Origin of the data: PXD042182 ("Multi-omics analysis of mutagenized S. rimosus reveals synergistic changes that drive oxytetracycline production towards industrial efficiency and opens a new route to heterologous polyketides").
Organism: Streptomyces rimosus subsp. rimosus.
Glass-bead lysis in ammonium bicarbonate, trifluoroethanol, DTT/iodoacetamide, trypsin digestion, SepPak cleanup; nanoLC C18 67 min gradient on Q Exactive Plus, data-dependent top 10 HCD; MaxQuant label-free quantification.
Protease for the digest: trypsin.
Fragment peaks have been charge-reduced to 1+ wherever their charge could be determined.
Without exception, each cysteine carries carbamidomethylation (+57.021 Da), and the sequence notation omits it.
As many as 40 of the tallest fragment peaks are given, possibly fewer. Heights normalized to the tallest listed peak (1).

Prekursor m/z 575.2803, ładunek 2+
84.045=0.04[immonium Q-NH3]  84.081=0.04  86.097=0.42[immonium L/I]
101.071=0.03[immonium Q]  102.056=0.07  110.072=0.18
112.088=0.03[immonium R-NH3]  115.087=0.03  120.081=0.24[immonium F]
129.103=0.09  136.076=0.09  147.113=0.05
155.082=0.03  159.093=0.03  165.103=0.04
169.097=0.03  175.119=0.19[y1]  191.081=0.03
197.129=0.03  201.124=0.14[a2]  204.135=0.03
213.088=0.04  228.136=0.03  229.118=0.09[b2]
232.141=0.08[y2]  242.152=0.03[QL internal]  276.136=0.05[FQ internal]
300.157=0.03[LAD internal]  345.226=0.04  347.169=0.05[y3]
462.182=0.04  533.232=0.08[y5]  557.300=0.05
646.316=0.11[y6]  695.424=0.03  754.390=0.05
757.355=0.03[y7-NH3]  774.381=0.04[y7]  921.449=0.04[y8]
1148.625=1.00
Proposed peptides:
* DLFQLADDGR - 99%
PTMs: none | Error: -0.1 ppm | Bond coverage: 7 of 9 | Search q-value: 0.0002 | Measured neutral mass: 1148.546 Da | Residues whose order the peaks leave open: D1-L2, A6-D7